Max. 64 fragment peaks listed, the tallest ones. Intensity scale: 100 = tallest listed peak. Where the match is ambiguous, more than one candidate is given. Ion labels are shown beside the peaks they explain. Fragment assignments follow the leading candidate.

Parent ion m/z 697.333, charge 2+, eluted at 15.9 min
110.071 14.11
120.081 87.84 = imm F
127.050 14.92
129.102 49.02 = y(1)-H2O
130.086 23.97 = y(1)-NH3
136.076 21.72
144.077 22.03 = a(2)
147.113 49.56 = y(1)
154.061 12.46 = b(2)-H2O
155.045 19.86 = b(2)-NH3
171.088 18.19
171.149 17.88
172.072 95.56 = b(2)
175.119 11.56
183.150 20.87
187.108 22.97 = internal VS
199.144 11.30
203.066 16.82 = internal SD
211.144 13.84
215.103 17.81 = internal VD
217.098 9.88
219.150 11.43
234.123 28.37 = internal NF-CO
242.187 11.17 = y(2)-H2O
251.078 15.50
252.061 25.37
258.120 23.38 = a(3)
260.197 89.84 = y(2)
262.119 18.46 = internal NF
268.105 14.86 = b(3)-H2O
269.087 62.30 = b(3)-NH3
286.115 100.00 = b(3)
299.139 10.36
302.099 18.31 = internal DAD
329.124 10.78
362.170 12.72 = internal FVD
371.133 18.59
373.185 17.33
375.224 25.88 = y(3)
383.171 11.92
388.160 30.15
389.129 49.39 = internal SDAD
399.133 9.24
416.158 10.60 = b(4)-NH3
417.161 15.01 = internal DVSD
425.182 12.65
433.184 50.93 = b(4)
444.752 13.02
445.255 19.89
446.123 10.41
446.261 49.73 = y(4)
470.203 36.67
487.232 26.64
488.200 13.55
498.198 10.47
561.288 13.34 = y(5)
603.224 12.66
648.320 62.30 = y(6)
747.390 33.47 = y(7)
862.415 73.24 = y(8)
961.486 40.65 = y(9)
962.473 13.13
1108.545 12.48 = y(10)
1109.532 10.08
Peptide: NGNFVDVSDADLK (near certain, 99%)
PTMs: none
Matched intensity: 71%
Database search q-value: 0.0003
Precursor neutral mass: 1392.651 Da
Order taken from the database: N1-G2

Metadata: Enzyme used for proteolysis: trypsin. Instrument = Q Exactive; fragmentation = HCD.